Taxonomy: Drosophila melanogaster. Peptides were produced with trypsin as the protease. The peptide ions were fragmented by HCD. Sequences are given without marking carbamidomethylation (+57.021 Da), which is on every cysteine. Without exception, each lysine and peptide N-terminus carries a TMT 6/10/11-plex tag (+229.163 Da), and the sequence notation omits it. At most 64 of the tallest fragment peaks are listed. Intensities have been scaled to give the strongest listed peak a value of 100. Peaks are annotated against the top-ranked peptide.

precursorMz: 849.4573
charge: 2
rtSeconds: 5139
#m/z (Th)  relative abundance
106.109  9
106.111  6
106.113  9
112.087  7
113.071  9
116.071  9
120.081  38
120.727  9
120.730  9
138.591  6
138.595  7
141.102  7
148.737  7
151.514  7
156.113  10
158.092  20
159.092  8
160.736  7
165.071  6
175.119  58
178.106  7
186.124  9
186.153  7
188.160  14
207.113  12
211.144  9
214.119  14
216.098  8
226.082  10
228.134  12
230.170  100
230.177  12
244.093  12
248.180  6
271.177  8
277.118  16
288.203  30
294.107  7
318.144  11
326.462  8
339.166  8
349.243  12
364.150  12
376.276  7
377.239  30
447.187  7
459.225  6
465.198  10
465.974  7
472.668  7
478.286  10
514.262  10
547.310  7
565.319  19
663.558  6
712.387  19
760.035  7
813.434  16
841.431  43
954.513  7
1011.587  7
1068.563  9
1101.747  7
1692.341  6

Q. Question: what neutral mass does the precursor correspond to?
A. 1696.900 Da, obtained as 2 × (m/z − 1.00728).

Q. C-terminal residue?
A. Arginine, R.

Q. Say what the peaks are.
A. 175.119 [y1+ +R]; 288.203 [y2+ +L]; 377.239 [b1+ +F]; 478.286 [b2+ +T]; 565.319 [b3+ +S]; 712.387 [b4+ +F]; 841.431 [b5+ +E]; 954.513 [b6+ +L]; 1068.563 [b7+ +N]; 158.092 [y1-NH3+]; 271.177 [y2-NH3+]; 514.262 [y4-NH3+]; 547.310 [b3-H2O+]; 349.243 [a1+]; 813.434 [a5+]; 364.150 [internal SFE]; 465.198 [internal TSFE]; 112.087 [R-NH3 immonium]; 120.081 [F immonium]; 230.170 [whole tag]

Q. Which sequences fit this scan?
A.
1) FTSFELNVNELR	99%

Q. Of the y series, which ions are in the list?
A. y1 and y2.

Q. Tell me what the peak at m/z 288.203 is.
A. m/z 288.203 is due to y2+, that is, the last 2 residues (LR), charge 1+.

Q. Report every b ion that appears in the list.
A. b1, b2, b3, b4, b5, b6 and b7.